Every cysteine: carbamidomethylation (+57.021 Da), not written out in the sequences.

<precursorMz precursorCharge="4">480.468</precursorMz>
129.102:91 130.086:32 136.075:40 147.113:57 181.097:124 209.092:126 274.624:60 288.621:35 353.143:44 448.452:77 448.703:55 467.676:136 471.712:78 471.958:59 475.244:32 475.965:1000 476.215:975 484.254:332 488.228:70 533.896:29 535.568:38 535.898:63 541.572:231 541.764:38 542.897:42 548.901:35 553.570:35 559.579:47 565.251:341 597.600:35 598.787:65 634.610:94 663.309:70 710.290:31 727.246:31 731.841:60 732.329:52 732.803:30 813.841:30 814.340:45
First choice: QPACHENDERPFYQK, confident
Elemental formula: C82H119N25O27S; Intensity explained: 84%; Protein: Kappa-casein (CSN3, P07498); Location: 27-41
Annotation:
129.102:91(y1-H2O) 130.086:32(y1-NH3) 136.075:40(imm Y) 147.113:57(y1) 181.097:124(unknown) 209.092:126(b2-NH3) 274.624:60(unknown) 288.621:35(b5-H2O++) 353.143:44(b6-H2O++) 448.452:77(y14++++) 448.703:55(y14++++ iso1) 467.676:136(b8-H2O++) 471.712:78(unknown) 471.958:59(unknown) 475.244:32(y7-H2O++) 475.965:1000(precursor-H2O++++) 476.215:975(precursor-NH3++++) 484.254:332(y7++) 488.228:70(y11+++) 533.896:29(unknown) 535.568:38(unknown) 535.898:63(unknown) 541.572:231(y12+++) 541.764:38(y8++) 542.897:42(unknown) 548.901:35(b13+++) 553.570:35(unknown) 559.579:47(unknown) 565.251:341(y13+++) 597.600:35(y14+++) 598.787:65(y9++) 634.610:94(unknown) 663.309:70(y10++) 710.290:31(unknown) 727.246:31(unknown) 731.841:60(y11++) 732.329:52(unknown) 732.803:30(b12-NH3++) 813.841:30(b13-H2O++) 814.340:45(b13-NH3++)

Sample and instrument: Source species: Homo sapiens. Digestion: trypsin. Fragmentation by HCD.